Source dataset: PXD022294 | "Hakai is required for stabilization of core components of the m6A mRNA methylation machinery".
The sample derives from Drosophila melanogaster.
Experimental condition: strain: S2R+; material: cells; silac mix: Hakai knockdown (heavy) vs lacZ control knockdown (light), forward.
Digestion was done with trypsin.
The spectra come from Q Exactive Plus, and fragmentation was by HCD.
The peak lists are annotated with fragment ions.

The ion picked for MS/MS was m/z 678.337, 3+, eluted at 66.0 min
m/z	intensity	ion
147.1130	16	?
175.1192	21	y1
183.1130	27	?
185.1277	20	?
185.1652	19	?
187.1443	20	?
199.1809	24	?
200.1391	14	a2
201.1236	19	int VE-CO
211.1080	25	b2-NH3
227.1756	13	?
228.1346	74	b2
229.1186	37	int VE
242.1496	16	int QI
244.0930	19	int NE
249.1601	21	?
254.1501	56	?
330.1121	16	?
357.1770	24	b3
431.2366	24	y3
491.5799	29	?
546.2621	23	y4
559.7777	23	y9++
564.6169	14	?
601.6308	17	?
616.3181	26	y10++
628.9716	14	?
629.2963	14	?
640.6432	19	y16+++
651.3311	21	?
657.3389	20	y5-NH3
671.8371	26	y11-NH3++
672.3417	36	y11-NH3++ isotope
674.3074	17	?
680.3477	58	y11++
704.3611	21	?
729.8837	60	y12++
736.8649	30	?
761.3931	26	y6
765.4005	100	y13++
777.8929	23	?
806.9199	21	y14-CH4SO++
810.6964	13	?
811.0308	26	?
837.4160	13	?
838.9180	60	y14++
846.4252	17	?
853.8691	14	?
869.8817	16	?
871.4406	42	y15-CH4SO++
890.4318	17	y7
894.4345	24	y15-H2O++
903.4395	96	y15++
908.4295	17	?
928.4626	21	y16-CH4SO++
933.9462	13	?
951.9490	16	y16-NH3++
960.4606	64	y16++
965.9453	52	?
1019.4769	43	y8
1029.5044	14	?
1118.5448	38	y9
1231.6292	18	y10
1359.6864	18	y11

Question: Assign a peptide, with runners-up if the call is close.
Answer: INEM(+15.99)AVQIVEQ(+0.98)SKDQQR
How sure: 0.99